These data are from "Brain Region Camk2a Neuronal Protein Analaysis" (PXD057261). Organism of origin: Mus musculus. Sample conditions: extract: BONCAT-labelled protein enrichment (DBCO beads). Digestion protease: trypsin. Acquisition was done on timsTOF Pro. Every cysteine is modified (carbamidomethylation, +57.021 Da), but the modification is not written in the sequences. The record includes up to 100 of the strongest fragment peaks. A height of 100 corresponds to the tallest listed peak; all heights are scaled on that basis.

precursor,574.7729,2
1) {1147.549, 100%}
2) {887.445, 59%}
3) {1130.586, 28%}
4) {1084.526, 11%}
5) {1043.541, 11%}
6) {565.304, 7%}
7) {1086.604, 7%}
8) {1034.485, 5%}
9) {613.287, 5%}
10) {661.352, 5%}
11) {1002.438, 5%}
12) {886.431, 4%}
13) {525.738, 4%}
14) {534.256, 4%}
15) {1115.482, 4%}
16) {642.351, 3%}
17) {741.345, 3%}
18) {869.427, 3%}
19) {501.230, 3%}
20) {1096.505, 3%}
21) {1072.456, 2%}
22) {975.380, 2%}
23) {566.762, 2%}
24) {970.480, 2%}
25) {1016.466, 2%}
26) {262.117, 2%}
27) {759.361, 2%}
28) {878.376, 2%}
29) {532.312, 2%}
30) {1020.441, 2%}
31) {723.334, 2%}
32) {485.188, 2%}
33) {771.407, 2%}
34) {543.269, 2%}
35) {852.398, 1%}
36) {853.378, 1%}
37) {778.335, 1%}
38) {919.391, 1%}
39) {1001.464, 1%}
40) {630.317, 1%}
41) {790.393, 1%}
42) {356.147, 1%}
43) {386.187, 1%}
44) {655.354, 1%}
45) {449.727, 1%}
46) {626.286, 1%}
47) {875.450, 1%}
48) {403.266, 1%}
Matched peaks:
mz,ion
887.45,y7
1034.49,y8
613.29,PEEEK internal
661.35,y5
741.35,PEEEKQ internal
869.43,y7-H2O
970.48,y8-CH4SO
1016.47,y8-H2O
532.31,y4
485.19,PEEE internal
790.39,y6
356.15,PEE internal
403.27,y3
Top hit: NM(ox)PEEEKQK
Conf.: good, 90%
Mods: oxidation on M2
Molecular formula: C46H77N13O19S
Bonds covered: 6 of 8
Species: Mus musculus
Order not shown by the fragments: K7-K9